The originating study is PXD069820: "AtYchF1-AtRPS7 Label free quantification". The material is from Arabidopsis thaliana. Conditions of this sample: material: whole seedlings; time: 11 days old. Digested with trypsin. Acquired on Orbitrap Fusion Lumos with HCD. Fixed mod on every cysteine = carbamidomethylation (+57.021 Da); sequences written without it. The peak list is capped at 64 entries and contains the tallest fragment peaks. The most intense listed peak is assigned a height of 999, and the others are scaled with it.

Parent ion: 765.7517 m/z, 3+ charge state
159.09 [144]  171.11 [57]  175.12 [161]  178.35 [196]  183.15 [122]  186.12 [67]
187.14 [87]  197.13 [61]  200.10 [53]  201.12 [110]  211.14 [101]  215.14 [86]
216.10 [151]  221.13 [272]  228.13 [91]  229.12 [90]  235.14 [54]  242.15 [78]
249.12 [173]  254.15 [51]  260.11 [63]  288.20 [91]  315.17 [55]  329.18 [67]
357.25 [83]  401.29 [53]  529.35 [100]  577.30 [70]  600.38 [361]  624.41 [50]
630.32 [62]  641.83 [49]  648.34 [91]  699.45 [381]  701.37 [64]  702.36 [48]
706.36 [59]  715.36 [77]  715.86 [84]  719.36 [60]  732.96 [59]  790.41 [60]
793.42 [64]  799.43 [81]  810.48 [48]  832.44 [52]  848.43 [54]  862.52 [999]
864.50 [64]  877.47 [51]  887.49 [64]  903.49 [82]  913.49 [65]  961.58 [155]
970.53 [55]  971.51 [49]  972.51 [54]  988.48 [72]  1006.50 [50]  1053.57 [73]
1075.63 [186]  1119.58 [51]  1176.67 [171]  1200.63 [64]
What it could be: {"TFSQLAAETGLTNVYVAQLLR": 0.99}
Modifications: none; Chemical formula: C103H167N27O32; Precursor error: +2.7 ppm; Cleavages seen: 16 of 20; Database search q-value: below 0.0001; Taxon: Arabidopsis thaliana; Stretches of unproven order: T1-F2, S3-L5, T9-G10
Peak assignments: y1 at 175.12, y2 at 288.20, y3 at 401.29, y4 at 529.35, y5 at 600.38, y6 at 699.45, y7 at 862.52, y8 at 961.58, y9 at 1075.63, y10 at 1176.67, b2 at 249.12, b5 at 577.30, b6 at 648.34, b7 at 719.36, b8 at 848.43, b10 at 1006.50, b11 at 1119.58, b6-18 at 630.32, b7-18 at 701.37, b7-17 at 702.36, b10-18 at 988.48, a2 at 221.13, GL internal at 171.11, LT-28 internal at 187.14, LT-18 internal at 197.13, AQ internal at 200.10, LT internal at 215.14, SQ internal at 216.10, QL internal at 242.15, TNV internal at 315.17, SQL internal at 329.18